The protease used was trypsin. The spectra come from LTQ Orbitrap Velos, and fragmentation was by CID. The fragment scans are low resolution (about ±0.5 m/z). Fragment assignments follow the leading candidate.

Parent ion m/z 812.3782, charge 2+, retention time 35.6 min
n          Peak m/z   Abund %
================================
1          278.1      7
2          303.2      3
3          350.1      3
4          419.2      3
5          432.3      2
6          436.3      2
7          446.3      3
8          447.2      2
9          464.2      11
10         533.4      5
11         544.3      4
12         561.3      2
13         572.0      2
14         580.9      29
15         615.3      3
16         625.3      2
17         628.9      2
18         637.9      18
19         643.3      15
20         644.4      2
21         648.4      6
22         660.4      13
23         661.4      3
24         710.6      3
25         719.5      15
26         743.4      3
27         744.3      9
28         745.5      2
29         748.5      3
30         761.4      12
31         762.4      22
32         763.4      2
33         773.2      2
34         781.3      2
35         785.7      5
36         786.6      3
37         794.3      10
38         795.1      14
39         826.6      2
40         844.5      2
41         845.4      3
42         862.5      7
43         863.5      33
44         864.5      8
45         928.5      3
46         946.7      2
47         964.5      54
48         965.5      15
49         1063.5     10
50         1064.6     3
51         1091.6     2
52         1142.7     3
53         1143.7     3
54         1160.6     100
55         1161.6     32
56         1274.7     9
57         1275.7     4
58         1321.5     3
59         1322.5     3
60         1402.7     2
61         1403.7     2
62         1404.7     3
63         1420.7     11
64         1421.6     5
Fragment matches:
mz,ion
303.2,y3
432.3,y4
648.4,y6
762.4,y7
863.5,y8
964.5,y9
1063.5,y10
1160.6,y11
580.9,y11 2+
1274.7,y12
637.9,y12 2+
719.5,y13 2+
350.1,b3
464.2,b4
561.3,b5
660.4,b6
761.4,b7
862.5,b8
1091.6,b10
1321.5,b12
1420.7,b13
1142.7,y11-H2O
446.3,b4-H2O
544.3,b5-NH3
643.3,b6-NH3
743.4,b7-H2O
744.3,b7-NH3
844.5,b8-H2O
1402.7,b13-H2O
644.4,b6-NH3 isotope
661.4,b6 isotope
763.4,y7 isotope
864.5,y8 isotope
965.5,y9 isotope
1064.6,y10 isotope
1161.6,y11 isotope
1275.7,y12 isotope
1322.5,b12 isotope
1421.6,b13 isotope
Call: GEYNPVTTNDTEVGK
Estimated confidence: almost certain, 99%
Molecular formula: C68H106N18O28; Precursor mass error: -0.3 ppm; Explained intensity: 84%; Bonds covered: 12 of 14; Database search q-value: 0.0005; Residues the ladder does not order: G1-E2, G14-K15